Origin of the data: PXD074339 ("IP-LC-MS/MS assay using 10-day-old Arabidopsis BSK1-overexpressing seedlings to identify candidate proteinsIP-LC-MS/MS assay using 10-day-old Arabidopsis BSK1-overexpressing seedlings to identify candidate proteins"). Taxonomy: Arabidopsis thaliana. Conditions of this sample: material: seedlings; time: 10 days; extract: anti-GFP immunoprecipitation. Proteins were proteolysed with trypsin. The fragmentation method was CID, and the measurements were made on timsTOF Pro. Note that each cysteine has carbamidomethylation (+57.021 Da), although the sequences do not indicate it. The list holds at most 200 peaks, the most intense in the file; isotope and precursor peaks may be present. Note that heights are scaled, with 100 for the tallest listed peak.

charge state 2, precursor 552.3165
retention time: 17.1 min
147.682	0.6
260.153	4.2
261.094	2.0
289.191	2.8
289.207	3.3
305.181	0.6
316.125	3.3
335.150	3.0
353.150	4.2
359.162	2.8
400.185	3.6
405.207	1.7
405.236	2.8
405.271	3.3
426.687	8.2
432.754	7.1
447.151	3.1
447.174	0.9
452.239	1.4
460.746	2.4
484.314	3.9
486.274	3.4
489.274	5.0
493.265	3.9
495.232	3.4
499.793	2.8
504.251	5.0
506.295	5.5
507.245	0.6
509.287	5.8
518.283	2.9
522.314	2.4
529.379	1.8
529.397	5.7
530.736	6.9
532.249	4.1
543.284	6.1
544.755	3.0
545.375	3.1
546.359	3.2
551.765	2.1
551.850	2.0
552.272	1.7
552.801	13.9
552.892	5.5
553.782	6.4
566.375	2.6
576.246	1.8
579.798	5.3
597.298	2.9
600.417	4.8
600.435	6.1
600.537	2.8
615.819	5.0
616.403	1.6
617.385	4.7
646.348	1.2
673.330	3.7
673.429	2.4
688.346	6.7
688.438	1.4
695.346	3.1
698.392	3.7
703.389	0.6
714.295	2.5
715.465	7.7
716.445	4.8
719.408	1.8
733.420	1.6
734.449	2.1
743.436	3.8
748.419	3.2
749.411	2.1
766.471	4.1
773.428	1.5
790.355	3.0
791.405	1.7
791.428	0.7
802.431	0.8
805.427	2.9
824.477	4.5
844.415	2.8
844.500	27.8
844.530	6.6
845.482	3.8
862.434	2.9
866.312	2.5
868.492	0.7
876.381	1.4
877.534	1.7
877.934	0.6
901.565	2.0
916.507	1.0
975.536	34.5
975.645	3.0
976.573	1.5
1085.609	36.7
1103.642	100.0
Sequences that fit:
1. KMEDALIKR	strong
Precursor mass error: +1.4 ppm; Share of listed intensity explained: 16%; Bond coverage: 6 of 8; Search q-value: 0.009; Order not fixed by the main ion series: I7-R9
Fragment ions:
- y4, 529.379
- y5, 600.417
- b6, 688.346
- y6, 715.465
- y7, 844.500
- y8, 975.536